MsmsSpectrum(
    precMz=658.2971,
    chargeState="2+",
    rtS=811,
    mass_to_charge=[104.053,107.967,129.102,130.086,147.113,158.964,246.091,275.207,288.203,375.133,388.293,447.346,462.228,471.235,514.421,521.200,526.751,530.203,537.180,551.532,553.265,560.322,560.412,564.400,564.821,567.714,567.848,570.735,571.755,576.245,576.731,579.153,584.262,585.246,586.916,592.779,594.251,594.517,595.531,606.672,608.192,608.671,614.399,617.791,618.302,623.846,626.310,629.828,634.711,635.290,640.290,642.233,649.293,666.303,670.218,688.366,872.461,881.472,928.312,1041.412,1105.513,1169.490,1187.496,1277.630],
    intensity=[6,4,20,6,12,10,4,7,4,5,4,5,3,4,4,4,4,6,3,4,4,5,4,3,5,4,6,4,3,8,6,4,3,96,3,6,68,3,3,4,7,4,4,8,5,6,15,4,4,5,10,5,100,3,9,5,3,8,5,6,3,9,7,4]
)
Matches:
1) MNEEKEELKK with a calcium ion in place of two protons (+37.947 Da); the site is not settled - fairly high, 90%
Protein's organism: Homo sapiens
Ions assigned:
649.293 → p-H2O^2+
585.246 → b9^2+
129.102 → y1-H2O
147.113 → y1
1169.490 → b9
576.245 → b9-H2O^2+
275.207 → y2
104.053 → imm M
592.779 → y9^2+
130.086 → y1-NH3
576.731 → b9-NH3^2+
375.133 → b3
928.312 → b7
471.235 → y7^2+
526.751 → y8-H2O^2+
246.091 → b2
388.293 → y3
521.200 → b8^2+
462.228 → y7-H2O^2+
584.262 → y9-NH3^2+

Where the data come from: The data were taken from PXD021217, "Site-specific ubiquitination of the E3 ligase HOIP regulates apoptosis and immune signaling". Sample source (organism): Homo sapiens. Sample conditions: strain: HEK293T; material: cells; extract: GST-linear TUBE pulldown, in-gel tryptic digest. Digest: trypsin. Instrument = Q Exactive; fragmentation = HCD.